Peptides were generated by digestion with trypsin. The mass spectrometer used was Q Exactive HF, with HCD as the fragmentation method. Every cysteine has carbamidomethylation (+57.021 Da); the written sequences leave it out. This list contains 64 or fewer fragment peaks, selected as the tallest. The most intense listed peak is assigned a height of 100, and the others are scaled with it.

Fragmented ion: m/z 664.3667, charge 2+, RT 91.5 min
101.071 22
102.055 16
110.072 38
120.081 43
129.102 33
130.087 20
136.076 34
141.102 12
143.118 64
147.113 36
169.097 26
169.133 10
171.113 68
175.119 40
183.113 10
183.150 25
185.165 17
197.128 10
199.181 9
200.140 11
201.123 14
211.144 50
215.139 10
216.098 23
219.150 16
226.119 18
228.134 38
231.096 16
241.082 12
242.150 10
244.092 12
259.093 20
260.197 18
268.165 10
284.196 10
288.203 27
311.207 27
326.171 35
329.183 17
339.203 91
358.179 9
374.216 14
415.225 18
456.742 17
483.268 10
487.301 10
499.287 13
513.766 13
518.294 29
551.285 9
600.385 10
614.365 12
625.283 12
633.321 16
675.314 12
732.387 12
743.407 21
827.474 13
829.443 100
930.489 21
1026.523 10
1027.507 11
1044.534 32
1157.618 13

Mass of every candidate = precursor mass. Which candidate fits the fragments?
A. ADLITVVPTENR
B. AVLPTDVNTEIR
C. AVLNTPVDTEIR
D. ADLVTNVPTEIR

The answer is C, AVLNTPVDTEIR.

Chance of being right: 0.99
Annotation:
102.055,E immonium
143.118,a2
171.113,b2
175.119,y1
284.196,b3
288.203,y2
329.183,int LNT
415.225,y7 2+
456.742,y8-H2O 2+
499.287,b5
513.766,y9-H2O 2+
518.294,y4
633.321,y5
732.387,y6
829.443,y7
930.489,y8
1026.523,y9-H2O
1027.507,y9-NH3
1044.534,y9
1157.618,y10